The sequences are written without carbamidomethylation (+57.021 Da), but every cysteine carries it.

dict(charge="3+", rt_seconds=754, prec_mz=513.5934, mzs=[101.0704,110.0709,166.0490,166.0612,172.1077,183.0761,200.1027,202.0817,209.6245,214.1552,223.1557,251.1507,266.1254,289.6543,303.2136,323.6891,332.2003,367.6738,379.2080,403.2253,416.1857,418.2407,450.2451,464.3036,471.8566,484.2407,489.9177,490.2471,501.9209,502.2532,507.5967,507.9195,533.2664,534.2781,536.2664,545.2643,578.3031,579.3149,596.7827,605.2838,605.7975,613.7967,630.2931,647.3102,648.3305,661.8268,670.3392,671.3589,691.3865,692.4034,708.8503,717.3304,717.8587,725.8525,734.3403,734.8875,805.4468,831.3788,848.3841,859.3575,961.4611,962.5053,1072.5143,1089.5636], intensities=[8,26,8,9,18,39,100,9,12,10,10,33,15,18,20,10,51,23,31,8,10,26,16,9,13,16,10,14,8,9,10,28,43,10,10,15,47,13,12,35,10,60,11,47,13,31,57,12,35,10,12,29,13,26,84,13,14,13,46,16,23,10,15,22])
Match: AQLHQINSNDDRK (almost certain)
Modifications: none | Monoisotopic mass: 1537.7597 Da | Precursor error: -0.9 ppm | Matched intensity: 70% | From protein: Calcium-activated chloride channel regulator 2 (CLCA2, Q9UQC9) | Protein positions: 362-374 | Organism: Homo sapiens | Precursor neutral mass: 1537.758 Da | Order not fixed by the main ion series: R12-K13
Fragment assignments: 101.0704 is Imm-Q, 110.0709 is Imm-H, 172.1077 is a2, 183.0761 is b2-NH3, 200.1027 is b2, 202.0817 is internal NS, 209.6245 is y3^2, 223.1557 is internal LH-CO, 251.1507 is internal LH, 266.1254 is internal HQ, 289.6543 is b5^2, 303.2136 is y2, 367.6738 is y6^2, 379.2080 is internal QLH, 416.1857 is y7-NH3^2, 418.2407 is y3, 450.2451 is b4, 489.9177 is y12^3, 507.9195 is prec-NH3^3, 533.2664 is y4, 536.2664 is y9-H2O^2, 545.2643 is y9^2, 578.3031 is b5, 605.2838 is y10-NH3^2, 613.7967 is y10^2, 647.3102 is y5, 661.8268 is y11-NH3^2, 670.3392 is y11^2, 691.3865 is b6, 725.8525 is y12-NH3^2, 734.3403 is y6, 848.3841 is y7, 961.4611 is y8

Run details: Sample from Homo sapiens. Proteolytic enzyme: trypsin. Fragmented using HCD.